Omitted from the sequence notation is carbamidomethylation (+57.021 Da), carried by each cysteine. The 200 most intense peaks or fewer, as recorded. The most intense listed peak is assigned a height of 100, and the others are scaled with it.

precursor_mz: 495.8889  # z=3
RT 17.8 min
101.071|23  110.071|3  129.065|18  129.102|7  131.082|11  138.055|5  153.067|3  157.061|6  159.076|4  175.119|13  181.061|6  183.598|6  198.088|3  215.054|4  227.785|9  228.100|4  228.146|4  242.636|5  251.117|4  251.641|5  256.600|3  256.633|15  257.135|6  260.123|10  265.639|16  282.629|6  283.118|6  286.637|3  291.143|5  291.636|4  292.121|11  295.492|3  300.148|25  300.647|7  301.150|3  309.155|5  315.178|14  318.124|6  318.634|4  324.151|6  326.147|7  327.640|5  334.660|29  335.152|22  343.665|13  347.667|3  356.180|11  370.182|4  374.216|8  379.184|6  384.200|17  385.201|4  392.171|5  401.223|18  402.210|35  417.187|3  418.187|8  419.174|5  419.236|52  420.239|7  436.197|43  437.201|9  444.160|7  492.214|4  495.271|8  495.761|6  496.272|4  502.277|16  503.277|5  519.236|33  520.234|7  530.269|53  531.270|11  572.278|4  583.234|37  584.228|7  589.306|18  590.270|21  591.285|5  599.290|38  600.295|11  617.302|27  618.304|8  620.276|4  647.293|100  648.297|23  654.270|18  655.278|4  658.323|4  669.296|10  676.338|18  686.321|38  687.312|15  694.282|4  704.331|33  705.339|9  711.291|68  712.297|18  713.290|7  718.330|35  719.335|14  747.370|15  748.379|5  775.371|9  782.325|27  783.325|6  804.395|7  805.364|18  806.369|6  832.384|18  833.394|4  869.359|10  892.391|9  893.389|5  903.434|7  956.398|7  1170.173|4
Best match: RASSQSSAGAM(+15.99)TCR (confident)
Formula: C54H96N22O23S2
Monoisotopic mass: 1484.6460 Da
Error: -0.8 ppm
Share of listed intensity explained: 77%
Precursor neutral mass: 1484.645 Da
Ions assigned: y6-CH4SO at 647.293, y6 at 711.291, b5 at 530.269, y3 at 436.197, b7-H2O at 686.321, b6-H2O at 599.290, y4 at 583.234, y7-CH4SO at 718.330, b4 at 402.210, b7 at 704.331, y4-CH4SO at 519.236, y7 at 782.325, b6 at 617.302, b6-H2O++ at 300.148, y6-CH4SO M+1 at 648.297, immonium Q at 101.071, y2 at 335.152, y5-CH4SO at 590.270, internal AG at 129.065, a6 at 589.306, y5 at 654.270, y6 M+1 at 712.297, b9 at 832.384, y8-CH4SO at 805.364, a7 at 676.338, b4-H2O at 384.200, a5 at 502.277, b5++ at 265.639, b5-H2O++ at 256.633, b7-NH3 at 687.312, b3 at 315.178, y7-CH4SO M+1 at 719.335, b7-H2O++ at 343.665, y1 at 175.119, b5 M+1 at 531.270, y4++ at 292.121, internal AS-CO at 131.082, b6-H2O M+1 at 600.295, y8 at 869.359, y4-CH4SO++ at 260.123, b7 M+1 at 705.339, y3 M+1 at 437.201, y9-CH4SO at 892.391, b8 at 775.371, a4 at 374.216, b6 M+1 at 618.304, y3-H2O at 418.187, a9 at 804.395, b10 at 903.434, y9 at 956.398, y2-NH3 at 318.124, b8-H2O++ at 379.184, b5-H2O++ M+1 at 257.135, y8-CH4SO M+1 at 806.369, y7 M+1 at 783.325, y4-H2O++ at 283.118, y3-NH3 at 419.174, b6++ at 309.155, a5 M+1 at 503.277, y9-CH4SO M+1 at 893.389, y5++ at 327.640, y5-H2O++ at 318.634, y5 M+1 at 655.278, b2 at 228.146, internal AS at 159.076, b9 M+1 at 833.394, b4-H2O M+1 at 385.201

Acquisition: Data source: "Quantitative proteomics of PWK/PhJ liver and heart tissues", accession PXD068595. Origin (species): Mus musculus. Recorded for this sample: strain: PWK/PhJ; material: heart. Proteins were subjected to digestion with trypsin. The measurements used Orbitrap Exploris 480 as the mass spectrometer and HCD for fragmentation.